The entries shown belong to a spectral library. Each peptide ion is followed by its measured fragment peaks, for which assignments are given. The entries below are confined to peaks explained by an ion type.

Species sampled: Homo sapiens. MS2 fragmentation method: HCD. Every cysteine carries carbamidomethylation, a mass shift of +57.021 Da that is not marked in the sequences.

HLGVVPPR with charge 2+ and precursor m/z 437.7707
110.072 42 imm H
129.104 7 int(GV-CO)
157.098 2 int(GV)
175.120 7 y1
223.157 46 a2
251.152 47 b2
255.147 1 y2-NH3
272.174 1 y2
290.163 3 b3-H2O
308.174 3 b3
352.201 14 y3-NH3
369.227 18 y3
379.248 2 a4
407.243 5 b4
428.764 6 parent-H2O++
468.294 9 y4
506.316 5 b5
567.369 5 y5
624.388 100 y6
737.473 39 y7
Match probability: 99%

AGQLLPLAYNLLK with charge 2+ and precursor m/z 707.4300
129.066 6 b2
147.113 2 y1
183.149 3 int(LP-CO)
185.128 3 int(LA)
186.087 7 int(GQ)
199.180 3 int(LL-CO)
211.144 3 int(LP)
214.155 3 int(QL-CO)
227.175 5 int(LL)
229.129 2 a3
242.149 3 int(QL)
257.124 43 b3
260.197 2 y2
278.114 2 int(YN)
282.180 6 int(PLA)
299.171 6 int(GQL)
342.214 10 a4
349.151 2 int(AYN)
353.181 3 b4-NH3
355.234 2 int(QLL)
370.208 28 b4
373.283 2 y3
391.197 2 int(YNL)
409.244 2 y7-NH3++
412.254 2 int(GQLL)
445.244 3 int(PLAY)
455.297 10 a5
462.232 2 int(LAYN)
465.279 2 b5-H2O
466.269 7 b5-NH3
483.292 10 b5
487.323 5 y4
559.287 5 int(PLAYN)
650.386 6 y5
672.371 13 int(PLAYNL)
721.424 7 y6
834.507 3 y7
914.538 4 y8-NH3
931.559 100 y8
1044.644 16 y9
1157.727 6 y10
Match probability: 99%

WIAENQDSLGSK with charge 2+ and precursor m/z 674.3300
129.103 7 y1-H2O
130.087 3 y1-NH3
147.113 4 y1
159.092 23 imm W
234.144 3 y2
272.176 100 a2
291.166 13 y3
300.171 20 b2
404.250 14 y4
491.283 24 y5
606.311 5 y6
848.410 20 y8
977.456 6 y9
1048.487 49 y10
Match probability: 99%

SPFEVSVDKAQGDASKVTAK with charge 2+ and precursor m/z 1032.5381
120.081 21 imm F
129.102 29 y1-H2O
147.113 16 y1
157.097 15 a2
185.092 18 b2
314.150 12 b3-H2O
319.197 60 y3
332.160 20 b3
374.172 21 int(PFE)
418.265 29 y4
433.211 11 a4
461.204 75 b4
473.241 12 int(PFEV)
532.278 16 a5
542.262 11 b5-H2O
546.365 10 y5
560.272 61 b5
629.296 25 b6-H2O
633.394 12 y6
647.305 17 b6
704.429 36 y7
728.362 22 b7-H2O
752.903 13 y15++
802.437 18 y16++
861.399 27 b8
864.434 11 b17-H2O++
864.933 15 b17-NH3++
866.958 17 y17++
873.444 27 b17++
876.481 26 y9
915.455 10 b18-NH3++
923.965 23 b18++
940.489 14 y18++
950.477 13 b19-H2O++
950.964 14 b19-NH3++
959.479 37 b19++
989.502 21 b9
1004.534 26 y10
1023.534 73 parent-H2O++
1024.031 100 parent-NH3++
1042.527 10 b10-H2O
1060.532 27 b10
1075.577 45 y11
1188.598 23 b11
1203.671 41 y12
1318.696 49 y13
1360.641 27 b13
1417.760 21 y14
1504.800 59 y15
1646.796 17 b16
1745.871 16 b17
Match probability: 99%